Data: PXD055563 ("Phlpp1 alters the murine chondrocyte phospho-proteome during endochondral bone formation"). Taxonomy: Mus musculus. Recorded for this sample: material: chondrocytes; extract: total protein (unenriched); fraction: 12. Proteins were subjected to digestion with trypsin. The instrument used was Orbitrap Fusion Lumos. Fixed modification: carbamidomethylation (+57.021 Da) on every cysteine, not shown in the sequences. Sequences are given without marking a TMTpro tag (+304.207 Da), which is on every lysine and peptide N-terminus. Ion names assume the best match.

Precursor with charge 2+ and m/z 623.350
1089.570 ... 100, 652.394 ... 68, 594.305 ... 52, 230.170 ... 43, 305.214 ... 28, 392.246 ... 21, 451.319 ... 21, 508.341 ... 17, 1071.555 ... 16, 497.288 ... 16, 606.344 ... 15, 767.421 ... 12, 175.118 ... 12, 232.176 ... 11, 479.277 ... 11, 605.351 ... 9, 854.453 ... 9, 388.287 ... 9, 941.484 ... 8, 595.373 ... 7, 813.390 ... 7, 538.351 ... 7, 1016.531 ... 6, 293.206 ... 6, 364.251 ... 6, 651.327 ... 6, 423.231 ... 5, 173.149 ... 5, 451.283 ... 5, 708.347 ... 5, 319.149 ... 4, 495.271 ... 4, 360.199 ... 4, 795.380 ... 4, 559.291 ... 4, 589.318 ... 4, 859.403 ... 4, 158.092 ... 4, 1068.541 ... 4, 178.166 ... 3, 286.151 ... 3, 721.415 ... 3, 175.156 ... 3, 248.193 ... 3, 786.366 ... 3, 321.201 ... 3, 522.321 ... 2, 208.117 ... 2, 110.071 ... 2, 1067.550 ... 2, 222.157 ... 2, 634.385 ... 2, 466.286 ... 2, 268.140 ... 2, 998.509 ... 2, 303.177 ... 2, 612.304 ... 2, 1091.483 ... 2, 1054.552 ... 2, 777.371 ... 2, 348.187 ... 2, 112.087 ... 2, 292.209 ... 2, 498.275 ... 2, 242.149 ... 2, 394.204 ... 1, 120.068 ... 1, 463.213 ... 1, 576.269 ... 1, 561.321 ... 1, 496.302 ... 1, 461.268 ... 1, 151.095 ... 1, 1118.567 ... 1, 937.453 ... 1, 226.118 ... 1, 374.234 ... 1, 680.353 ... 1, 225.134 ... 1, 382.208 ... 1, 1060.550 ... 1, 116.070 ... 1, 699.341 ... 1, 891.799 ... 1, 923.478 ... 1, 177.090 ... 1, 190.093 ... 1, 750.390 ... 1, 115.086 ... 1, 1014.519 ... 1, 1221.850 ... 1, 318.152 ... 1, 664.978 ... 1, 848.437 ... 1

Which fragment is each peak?
305.214 is whole tag, 364.251 is a1+, 392.246 is b1+, 451.283 is a2+, 451.319 is y1+, 461.268 is b2-H2O+, 479.277 is b2+, 538.351 is y2+, 594.305 is b3+, 595.373 is y3+, 634.385 is y4-H2O+, 651.327 is b4+, 652.394 is y4+, 680.353 is a5+, 708.347 is b5+, 750.390 is y5-NH3+, 767.421 is y5+, 777.371 is b6-H2O+, 795.380 is b6+, 854.453 is y6+

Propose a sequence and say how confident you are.
1) SSN[+0.9840]GGSK: very high, 99%

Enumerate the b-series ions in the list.
b1, b2, b3, b4, b5 and b6.

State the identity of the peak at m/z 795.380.
m/z 795.380 corresponds to b6+, i.e. the first 6 residues (SSNGGS), charge 1+.

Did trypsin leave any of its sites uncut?
No missed cleavages.